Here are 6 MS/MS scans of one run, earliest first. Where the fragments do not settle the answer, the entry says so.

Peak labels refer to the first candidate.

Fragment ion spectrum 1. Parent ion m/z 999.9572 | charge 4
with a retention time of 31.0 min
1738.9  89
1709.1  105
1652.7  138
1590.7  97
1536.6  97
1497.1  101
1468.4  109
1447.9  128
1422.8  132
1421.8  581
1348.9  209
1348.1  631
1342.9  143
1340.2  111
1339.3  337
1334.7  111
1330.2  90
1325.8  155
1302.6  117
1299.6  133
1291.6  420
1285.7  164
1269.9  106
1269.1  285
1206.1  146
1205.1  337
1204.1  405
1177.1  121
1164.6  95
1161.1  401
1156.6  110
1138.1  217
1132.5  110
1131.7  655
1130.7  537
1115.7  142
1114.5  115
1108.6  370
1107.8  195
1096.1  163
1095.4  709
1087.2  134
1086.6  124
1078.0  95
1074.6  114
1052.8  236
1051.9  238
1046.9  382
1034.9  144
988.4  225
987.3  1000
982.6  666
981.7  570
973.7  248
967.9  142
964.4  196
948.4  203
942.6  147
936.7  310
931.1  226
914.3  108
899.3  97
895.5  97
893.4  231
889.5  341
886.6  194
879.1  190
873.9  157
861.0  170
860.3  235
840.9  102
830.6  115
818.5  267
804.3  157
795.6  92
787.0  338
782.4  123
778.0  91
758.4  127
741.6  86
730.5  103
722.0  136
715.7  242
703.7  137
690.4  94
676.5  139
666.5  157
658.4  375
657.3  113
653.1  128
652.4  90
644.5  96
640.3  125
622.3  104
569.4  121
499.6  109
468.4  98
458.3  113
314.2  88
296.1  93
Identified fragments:
640.3,b6-17
657.3,b6
676.5,y6
715.7,y12(2+)
804.3,y7
899.3,y24(3+)
948.4,y25(3+) or b18(2+)
1051.9,y18(2+)
1095.4,y19(2+) or y29(3+)
1114.5,y30(3+)
1130.7,y20(2+)
1138.1,y31(3+)
1269.1,y22(2+)
1302.6,b12
1339.3,y24-18(2+)
1348.1,y24(2+)
1421.8,y25(2+)
Possible peptides:
1. QNQQSAGQQGQFGTEFASETDAQQ[Deamidated]VRQQNQSAEQNK (doubtful, 20%)
2. QNQQSAGQQGQFGTEFASETDAQQVRQQN[Deamidated]QSAEQNK (doubtful, 20%)
3. QNQQSAGQQGQFGTEFASETDAQ[Deamidated]QVRQQNQSAEQNK (doubtful, 20%)
4. QNQQSAGQQGQFGTEFASETDAQQVRQ[Deamidated]QNQSAEQNK (doubtful, 15%)
The peaks do not settle the modification site.
Observed mass: 3995.800 Da

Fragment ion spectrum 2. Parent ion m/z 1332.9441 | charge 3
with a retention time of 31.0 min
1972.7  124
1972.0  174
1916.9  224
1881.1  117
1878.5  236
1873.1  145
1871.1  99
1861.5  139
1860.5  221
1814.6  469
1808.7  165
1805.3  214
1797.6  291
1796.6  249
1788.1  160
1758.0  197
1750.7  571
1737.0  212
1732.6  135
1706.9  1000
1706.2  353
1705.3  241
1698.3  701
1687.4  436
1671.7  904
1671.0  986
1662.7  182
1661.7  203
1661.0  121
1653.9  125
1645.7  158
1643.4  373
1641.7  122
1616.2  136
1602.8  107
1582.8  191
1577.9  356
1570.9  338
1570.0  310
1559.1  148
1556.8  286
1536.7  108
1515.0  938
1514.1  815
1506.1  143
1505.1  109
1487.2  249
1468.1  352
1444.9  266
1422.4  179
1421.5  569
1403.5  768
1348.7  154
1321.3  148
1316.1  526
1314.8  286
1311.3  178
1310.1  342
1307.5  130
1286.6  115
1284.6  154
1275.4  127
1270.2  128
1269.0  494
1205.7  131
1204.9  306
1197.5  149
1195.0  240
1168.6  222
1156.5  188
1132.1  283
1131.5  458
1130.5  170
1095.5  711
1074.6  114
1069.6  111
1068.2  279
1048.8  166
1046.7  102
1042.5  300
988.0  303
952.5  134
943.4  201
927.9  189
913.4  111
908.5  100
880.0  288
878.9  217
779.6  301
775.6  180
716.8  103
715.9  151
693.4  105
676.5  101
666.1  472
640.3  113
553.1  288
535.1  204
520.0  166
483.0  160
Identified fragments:
640.3,b6-17
676.5,y6
715.9,y12(2+)
952.5,b9-18
1046.7,y9 or y28-18(3+)
1095.5,y19(2+)
1131.5,y20(2+)
1204.9,y21(2+)
1269.0,y22(2+)
1421.5,y25(2+)
1514.1,y27(2+)
1577.9,y28(2+)
1661.7,b30(2+) or y30-18(2+)
1671.0,y30(2+)
1706.2,y31(2+)
1758.0,y15
1873.1,y16
1916.9,b35-18(2+)
Possible peptides:
1. QNQQSAGQQGQFGTEFASETDAQQVRQ[Deamidated]QNQSAEQNK (doubtful, 20%)
2. QNQQSAGQQGQFGTEFASETDAQQ[Deamidated]VRQQNQSAEQNK (doubtful, 15%)
3. QNQQSAGQQGQFGTEFASETDAQQVRQQNQ[Deamidated]SAEQNK (doubtful, 10%)
4. QNQQSAGQQGQFGTEFASETDAQ[Deamidated]QVRQQNQSAEQNK (doubtful, 10%)
The peaks do not settle the modification site.
Observed mass: 3995.810 Da

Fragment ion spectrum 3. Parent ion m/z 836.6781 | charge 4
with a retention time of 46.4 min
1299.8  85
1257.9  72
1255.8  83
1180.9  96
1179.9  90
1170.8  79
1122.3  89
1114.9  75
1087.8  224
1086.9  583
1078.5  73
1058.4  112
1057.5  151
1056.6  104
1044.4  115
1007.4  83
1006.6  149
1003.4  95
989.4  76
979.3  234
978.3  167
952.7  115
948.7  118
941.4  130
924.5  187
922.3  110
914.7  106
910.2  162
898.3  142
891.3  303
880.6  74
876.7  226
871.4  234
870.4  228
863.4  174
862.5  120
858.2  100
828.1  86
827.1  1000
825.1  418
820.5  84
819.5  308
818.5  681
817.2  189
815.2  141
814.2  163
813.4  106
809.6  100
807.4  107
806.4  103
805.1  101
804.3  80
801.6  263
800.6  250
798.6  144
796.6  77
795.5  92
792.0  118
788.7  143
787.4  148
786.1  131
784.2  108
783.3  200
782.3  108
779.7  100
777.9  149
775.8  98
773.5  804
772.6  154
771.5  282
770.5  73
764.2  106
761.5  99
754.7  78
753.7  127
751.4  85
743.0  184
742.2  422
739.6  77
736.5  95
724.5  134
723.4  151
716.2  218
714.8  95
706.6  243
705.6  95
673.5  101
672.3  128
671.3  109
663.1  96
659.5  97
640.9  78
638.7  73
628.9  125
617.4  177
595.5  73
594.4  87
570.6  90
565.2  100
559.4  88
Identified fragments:
617.4,y5
672.3,b7
742.2,y14(2+)
770.5,y7-17
771.5,b8
772.6,b8 M+1
787.4,y7
825.1,y24(3+)
827.1,y16(2+)
862.5,y17(2+)
891.3,y26(3+)
978.3,y19(2+)
1006.6,y20(2+)
1086.9,y21(2+)
1179.9,y23(2+)
1255.8,y12
Possible peptides:
1. AEGTTLVVVNSVC[Carbamidomethyl]GC[Carbamidomethyl]AAGLARPAATQAVLQNDK picked at isotope +2 (leaning, 70%)
2. AEGTTLVVVN[Deamidated]SVC[Carbamidomethyl]GC[Carbamidomethyl]AAGLARPAATQAVLQNDK picked at isotope +1 (doubtful, 25%)
Deamidation and a 13C precursor both add about 1 Da.
Protein's organism: Bacillus subtilis
Observed mass: 3342.683 Da (M+2 peak)

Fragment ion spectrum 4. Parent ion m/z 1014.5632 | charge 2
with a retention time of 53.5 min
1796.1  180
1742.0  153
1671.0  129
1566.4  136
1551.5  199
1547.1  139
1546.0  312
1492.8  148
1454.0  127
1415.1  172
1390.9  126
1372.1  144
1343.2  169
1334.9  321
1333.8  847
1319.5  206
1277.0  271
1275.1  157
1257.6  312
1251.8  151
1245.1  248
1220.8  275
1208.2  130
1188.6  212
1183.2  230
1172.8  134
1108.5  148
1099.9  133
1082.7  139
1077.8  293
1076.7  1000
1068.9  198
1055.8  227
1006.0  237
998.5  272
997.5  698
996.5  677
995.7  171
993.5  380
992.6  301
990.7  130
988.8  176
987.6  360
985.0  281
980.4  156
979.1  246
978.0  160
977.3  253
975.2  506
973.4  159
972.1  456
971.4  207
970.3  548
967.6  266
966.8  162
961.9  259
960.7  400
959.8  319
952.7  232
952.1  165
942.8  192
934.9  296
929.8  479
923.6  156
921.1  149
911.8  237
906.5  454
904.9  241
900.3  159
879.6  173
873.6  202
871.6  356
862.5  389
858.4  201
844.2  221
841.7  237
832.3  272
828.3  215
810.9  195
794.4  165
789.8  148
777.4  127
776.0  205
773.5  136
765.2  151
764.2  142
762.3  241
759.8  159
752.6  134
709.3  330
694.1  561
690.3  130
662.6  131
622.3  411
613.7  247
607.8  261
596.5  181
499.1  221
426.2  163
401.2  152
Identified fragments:
596.5,b6
752.6,b8
777.4,y7
871.6,y17(2+)
906.5,y8
952.7,b10
1076.7,y10
1077.8,y10 M+1
1251.8,b13
1333.8,y13
1334.9,y13 M+1
1546.0,y15
1547.1,y15 M+1
1742.0,y17
Possible peptides:
1. TGQPVLVGTVAVETSELISK (leaning, 75%)
Observed mass: 2027.112 Da

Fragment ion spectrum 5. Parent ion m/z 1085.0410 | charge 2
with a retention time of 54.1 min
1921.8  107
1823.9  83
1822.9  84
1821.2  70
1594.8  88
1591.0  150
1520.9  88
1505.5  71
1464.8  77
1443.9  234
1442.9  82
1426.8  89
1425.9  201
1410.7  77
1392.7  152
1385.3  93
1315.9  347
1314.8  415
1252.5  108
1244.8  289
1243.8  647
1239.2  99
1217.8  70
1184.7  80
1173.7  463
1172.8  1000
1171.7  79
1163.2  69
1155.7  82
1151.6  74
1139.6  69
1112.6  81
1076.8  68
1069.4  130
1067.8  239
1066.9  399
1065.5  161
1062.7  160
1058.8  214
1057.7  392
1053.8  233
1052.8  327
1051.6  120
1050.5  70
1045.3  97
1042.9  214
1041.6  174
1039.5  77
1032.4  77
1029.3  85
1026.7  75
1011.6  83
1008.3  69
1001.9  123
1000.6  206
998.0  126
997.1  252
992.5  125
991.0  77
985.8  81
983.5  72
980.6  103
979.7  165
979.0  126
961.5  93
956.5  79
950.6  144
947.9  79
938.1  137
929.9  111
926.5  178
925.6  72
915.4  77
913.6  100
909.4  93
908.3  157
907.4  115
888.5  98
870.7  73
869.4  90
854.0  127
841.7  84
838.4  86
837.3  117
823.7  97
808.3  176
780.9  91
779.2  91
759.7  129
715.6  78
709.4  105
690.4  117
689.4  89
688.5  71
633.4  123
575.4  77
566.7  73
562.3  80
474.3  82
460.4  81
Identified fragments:
460.4,y4
562.3,b5-17
575.4,y5
688.5,y6
709.4,b6-17
870.7,y8-17
926.5,b8
1000.6,y9
1057.7,y10
1058.8,y10 M+1
1112.6,b10
1151.6,b11-18
1155.7,y11-17
1172.8,y11
1173.7,y11 M+1
1243.8,y12
1244.8,y12 M+1
1314.8,y13
1315.9,y13 M+1
1392.7,b13-18
1410.7,b13
1425.9,y14-18
1443.9,y14
1464.8,b14-17
1591.0,y15
1594.8,b15
1822.9,b17
1823.9,b17 M+1
Possible peptides:
1. EGYQTFQ[Deamidated]AAN[Deamidated]GLQALDIVTK (tentative, 60%)
2. EGYQ[Deamidated]TFQAAN[Deamidated]GLQALDIVTK (doubtful, 30%)
The peaks do not settle the modification site.
Protein's organism: Bacillus subtilis
Observed mass: 2168.067 Da

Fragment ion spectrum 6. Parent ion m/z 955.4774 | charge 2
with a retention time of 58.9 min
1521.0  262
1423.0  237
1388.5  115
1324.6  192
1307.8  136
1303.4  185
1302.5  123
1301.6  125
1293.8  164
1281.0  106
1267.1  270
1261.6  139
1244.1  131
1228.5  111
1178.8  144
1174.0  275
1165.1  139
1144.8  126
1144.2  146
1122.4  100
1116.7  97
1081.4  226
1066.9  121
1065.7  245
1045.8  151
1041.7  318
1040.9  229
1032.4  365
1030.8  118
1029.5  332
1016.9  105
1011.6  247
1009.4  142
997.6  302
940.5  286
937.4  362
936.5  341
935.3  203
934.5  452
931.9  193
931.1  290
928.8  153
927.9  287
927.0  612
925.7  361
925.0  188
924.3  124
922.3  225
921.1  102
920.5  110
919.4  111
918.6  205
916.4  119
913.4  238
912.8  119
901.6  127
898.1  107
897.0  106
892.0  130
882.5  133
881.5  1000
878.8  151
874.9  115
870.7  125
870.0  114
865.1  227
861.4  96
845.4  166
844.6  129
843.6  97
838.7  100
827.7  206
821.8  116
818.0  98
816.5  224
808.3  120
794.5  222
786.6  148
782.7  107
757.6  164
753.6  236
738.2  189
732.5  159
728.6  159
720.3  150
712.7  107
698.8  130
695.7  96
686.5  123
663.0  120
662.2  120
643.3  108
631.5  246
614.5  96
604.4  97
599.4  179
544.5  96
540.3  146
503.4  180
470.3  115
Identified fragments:
470.3,b5-18
503.4,y4
599.4,b6-18
614.5,y5-17
631.5,y5
732.5,b7
794.5,y6
845.4,b8
881.5,y7
882.5,y7 M+1
940.5,b9-18
1011.6,b10-18
1029.5,b10
1065.7,y9
1066.9,y9 M+1
1116.7,b11
1178.8,y10
1293.8,y11
1423.0,y12
1521.0,b14
Possible peptides:
1. DTGTIQ[Deamidated]DLLASYQLENK (confident, 98%)
Backbone bonds with an ion: 9 of 16
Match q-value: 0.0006
Protein's organism: Bacillus subtilis
Observed mass: 1908.940 Da

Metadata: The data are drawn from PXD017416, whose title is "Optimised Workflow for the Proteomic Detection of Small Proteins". The sample is from Bacillus subtilis subsp. subtilis str. 168. Sample conditions: strain: 168 trp+; material: cells (intracellular proteins); extract: Lys-C digest; method: LTQ Orbitrap Elite, CID. For these spectra the fragmentation method was CID. The fragment scans are low resolution (about ±0.5 m/z).